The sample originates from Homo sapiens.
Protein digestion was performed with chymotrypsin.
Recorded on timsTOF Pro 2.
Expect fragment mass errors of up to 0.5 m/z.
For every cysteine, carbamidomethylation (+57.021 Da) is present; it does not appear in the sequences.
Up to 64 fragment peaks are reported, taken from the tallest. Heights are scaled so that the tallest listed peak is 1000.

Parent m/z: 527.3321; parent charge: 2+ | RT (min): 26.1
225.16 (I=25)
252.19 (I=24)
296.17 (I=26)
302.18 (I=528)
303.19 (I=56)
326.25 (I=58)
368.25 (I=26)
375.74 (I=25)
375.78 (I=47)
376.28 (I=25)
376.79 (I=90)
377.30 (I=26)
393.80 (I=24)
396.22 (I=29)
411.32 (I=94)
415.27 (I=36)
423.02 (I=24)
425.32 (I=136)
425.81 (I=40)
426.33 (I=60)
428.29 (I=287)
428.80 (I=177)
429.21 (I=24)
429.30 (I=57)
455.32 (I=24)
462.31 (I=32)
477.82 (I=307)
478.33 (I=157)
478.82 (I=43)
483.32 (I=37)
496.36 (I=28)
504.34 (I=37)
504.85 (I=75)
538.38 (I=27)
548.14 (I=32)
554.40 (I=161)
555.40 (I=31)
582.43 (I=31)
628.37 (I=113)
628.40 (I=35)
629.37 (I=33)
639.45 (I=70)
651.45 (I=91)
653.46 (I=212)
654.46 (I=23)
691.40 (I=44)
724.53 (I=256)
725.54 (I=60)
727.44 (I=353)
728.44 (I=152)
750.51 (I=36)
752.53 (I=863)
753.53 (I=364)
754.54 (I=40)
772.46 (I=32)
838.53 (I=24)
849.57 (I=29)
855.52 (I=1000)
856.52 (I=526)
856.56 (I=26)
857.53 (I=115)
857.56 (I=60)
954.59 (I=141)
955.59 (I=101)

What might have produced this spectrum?
VVKVRGLPW, high, 99%

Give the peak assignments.
302.18: y2; 376.79: b7++; 415.27: y3; 425.32: b8++; 426.33: b4; 428.29: y7++; 477.82: y8++; 554.40: a5; 582.43: b5; 628.37: y5; 639.45: b6; 724.53: a7; 727.44: y6; 728.44: y6 13C; 752.53: b7; 753.53: b7 13C; 838.53: y7-NH3; 849.57: b8; 855.52: y7; 856.52: y7 13C; 954.59: y8; 955.59: y8 13C